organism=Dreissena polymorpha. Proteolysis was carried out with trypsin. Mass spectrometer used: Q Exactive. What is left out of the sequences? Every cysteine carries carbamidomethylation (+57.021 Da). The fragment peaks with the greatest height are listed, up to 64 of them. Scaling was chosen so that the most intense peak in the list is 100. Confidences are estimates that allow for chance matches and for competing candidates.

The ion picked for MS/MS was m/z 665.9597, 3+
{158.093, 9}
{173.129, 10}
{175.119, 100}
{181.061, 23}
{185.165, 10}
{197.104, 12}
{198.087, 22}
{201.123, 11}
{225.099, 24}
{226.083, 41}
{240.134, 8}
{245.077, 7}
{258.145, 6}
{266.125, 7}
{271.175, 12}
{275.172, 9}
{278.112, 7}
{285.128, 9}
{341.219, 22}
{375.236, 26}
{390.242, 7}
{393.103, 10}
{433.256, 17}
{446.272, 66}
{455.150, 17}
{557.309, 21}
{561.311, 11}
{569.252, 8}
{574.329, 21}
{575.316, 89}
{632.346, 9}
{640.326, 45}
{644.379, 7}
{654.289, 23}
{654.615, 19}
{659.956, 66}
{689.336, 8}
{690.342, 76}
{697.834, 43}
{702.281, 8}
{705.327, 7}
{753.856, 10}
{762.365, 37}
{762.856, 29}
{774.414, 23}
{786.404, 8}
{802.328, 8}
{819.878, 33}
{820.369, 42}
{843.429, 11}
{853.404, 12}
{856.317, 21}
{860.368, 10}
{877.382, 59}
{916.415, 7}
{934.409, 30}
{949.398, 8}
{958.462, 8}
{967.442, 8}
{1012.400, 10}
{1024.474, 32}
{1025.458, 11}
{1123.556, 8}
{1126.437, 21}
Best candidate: QNDDEDRVGNYDEASIR
Match confidence: 0.99
Modifications: none
Precursor error: +0.3 ppm
Matched intensity: 70%
Cleavages seen: 15 of 16
From protein: Zasp-like motif domain-containing protein (DPMN_024817, A0A9D4LQ89)
Position in protein: 182-198
Observed mass: 1994.857 Da
Peaks accounted for:
y1 +R: 175.119
y3 +SI: 375.236
y4 +A: 446.272
y5 +E: 575.316
y6 +D: 690.342
y7 +Y: 853.404
y8 +N: 967.442
y9 +G: 1024.474
y10 +V: 1123.556
y11++ +R: 640.326
y12++ +D: 697.834
y13++ +E: 762.365
y14++ +D: 819.878
y15++ +D: 877.382
y16++ +N: 934.409
y1-NH3: 158.093
y2-NH3: 271.175
y5-H2O: 557.309
y12-NH3++: 689.336
y13-NH3++: 753.856
b2-H2O: 225.099
b2-NH3: 226.083
b4-H2O: 455.150
b7-NH3: 856.317
b9-NH3: 1012.400
b10-NH3: 1126.437
b12-H2O++: 702.281
b14-H2O++: 802.328
parent-H2O+++: 659.956
int SI-CO: 173.129
int SI: 201.123
int DE: 245.077
int NY: 278.112